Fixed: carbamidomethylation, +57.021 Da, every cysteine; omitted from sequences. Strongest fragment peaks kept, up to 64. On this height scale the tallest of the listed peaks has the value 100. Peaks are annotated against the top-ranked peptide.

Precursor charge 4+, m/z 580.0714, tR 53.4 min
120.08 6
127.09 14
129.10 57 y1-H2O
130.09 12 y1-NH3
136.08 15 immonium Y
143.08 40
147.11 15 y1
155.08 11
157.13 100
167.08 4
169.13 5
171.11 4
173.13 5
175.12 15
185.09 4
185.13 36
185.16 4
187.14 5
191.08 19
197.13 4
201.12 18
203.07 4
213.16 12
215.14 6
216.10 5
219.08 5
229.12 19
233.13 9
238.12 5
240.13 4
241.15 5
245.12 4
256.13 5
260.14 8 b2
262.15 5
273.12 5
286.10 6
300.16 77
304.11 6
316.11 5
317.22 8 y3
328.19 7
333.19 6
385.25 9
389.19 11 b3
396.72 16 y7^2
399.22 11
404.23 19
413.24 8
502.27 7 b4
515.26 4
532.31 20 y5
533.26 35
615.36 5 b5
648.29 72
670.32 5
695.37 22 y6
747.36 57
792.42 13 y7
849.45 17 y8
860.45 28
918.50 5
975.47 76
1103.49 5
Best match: MKEIIATNKAPSAIGPYSQGIK
Match probability: 90%
PTMs: none | Elemental formula: C103H173N27O31S | Theoretical neutral mass: 2316.2512 Da | Precursor mass error: +2.3 ppm | Backbone bonds with an ion: 10 of 21 | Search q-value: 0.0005 | Taxon: Treponema denticola

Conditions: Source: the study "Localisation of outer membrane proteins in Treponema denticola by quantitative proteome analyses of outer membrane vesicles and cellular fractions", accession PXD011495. Organism of origin: Treponema denticola ATCC 35405. Label-free proteomics of Treponema denticola outer membrane vesicles and cellular fractions to localise outer membrane proteins and lipoproteins. Whole cell samples are compared with other fractions across replicates. The sample: strain: ATCC 35405. The peptides come from proteins digested with trypsin. The instrument in this experiment was Q Exactive.